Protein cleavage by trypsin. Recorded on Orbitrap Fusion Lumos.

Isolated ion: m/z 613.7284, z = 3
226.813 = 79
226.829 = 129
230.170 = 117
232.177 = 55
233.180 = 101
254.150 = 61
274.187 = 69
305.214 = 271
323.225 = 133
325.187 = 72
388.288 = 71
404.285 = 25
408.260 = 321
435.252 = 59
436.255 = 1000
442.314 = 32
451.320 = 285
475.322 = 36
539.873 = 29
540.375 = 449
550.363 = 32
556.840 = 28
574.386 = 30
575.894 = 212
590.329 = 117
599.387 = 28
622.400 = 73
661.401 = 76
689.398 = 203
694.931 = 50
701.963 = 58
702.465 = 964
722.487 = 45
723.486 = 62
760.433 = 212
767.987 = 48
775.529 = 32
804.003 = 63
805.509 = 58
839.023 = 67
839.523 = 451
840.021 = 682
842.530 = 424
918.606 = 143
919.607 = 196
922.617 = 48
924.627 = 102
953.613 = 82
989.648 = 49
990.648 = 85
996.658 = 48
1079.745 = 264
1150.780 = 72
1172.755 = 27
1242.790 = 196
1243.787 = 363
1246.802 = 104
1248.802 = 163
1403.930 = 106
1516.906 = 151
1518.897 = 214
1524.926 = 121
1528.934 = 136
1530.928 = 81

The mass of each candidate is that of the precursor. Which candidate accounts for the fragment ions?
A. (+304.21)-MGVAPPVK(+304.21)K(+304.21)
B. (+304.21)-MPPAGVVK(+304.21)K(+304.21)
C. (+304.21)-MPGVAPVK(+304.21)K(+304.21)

C. Matched b and y ions by option: 9 for A, 6 for B and 13 for C.

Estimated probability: 99%
Peak identities: PGV internal = 254.15, tag ion = 305.21, PGVA internal = 325.19, a1 = 408.26, b1 = 436.26, y2 2+ = 442.31, y1 = 451.32, y4 2+ = 540.38, y5 2+ = 575.89, b3 = 590.33, a4 = 661.40, b4 = 689.40, b8 2+ = 694.93, y8 2+ = 702.47, b5 = 760.43, y4 = 1079.75, y5 = 1150.78, y8 = 1403.93